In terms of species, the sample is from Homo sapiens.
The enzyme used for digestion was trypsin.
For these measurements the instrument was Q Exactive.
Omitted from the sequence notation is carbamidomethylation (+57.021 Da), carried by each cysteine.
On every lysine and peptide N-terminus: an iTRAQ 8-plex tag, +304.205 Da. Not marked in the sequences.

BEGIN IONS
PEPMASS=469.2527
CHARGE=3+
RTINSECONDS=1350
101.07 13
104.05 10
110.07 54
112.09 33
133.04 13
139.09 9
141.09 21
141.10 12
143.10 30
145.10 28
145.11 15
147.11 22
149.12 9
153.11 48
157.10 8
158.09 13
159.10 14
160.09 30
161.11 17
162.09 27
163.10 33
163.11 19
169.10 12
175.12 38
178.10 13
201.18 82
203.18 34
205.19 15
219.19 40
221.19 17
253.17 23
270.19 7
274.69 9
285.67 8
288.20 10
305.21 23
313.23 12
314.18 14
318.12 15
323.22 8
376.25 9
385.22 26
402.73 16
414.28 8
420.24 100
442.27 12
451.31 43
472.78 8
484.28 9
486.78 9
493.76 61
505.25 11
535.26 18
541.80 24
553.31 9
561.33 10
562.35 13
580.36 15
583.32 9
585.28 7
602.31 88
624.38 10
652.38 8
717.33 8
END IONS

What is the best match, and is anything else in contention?
  DLRDPAVCR, 99%

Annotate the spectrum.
[(112.09, "Imm-R-NH3"), (133.04, "Imm-C(cam)"), (158.09, "y1-NH3+"), (175.12, "y1+"), (318.12, "y2-NH3+"), (385.22, "internal LRD"), (402.73, "b4++"), (420.24, "b1+"), (486.78, "b6++"), (493.76, "y8++"), (505.25, "y4+"), (585.28, "y5-NH3+"), (602.31, "y5+"), (717.33, "y6+")]

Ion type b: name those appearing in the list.
b1, b4 and b6.